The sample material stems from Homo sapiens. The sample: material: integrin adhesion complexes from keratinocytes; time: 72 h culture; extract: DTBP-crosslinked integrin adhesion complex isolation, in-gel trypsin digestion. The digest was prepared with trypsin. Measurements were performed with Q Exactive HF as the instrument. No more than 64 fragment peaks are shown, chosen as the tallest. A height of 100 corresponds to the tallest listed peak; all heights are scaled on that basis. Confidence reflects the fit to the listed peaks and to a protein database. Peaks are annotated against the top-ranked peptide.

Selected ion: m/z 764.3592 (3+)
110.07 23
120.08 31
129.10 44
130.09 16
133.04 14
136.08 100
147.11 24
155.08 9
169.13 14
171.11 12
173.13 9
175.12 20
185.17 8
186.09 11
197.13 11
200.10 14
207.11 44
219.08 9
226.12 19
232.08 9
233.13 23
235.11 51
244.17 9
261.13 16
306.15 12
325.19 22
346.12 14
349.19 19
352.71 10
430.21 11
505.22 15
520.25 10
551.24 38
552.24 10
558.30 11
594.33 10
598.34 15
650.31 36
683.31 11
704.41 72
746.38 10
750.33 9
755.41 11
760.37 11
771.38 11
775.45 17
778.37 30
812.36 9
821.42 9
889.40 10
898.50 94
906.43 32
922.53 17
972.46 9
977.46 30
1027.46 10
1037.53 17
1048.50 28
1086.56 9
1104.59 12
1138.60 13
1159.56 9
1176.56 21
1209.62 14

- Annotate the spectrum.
  147.11 -> y1 | 704.41 -> y6 | 352.71 -> y6^2+ | 775.45 -> y7 | 922.53 -> y8 | 1037.53 -> y9 | 1138.60 -> y10 | 1209.62 -> y11 | 771.38 -> y14^2+ | 235.11 -> b2 | 306.15 -> b3 | 750.33 -> b7 | 129.10 -> y1-H2O | 130.09 -> y1-NH3 | 207.11 -> a2 | 226.12 -> int. APG | 346.12 -> int. AC[Carbamidomethyl]N | 430.21 -> int. PGFQ | 558.30 -> int. PGFQK | 120.08 -> immonium F | 133.04 -> immonium C(cam) | 136.08 -> immonium Y

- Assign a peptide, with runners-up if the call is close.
  1. YAAC[Carbamidomethyl]NAVGQM[Oxidation]ATDFAPGFQKK (99%)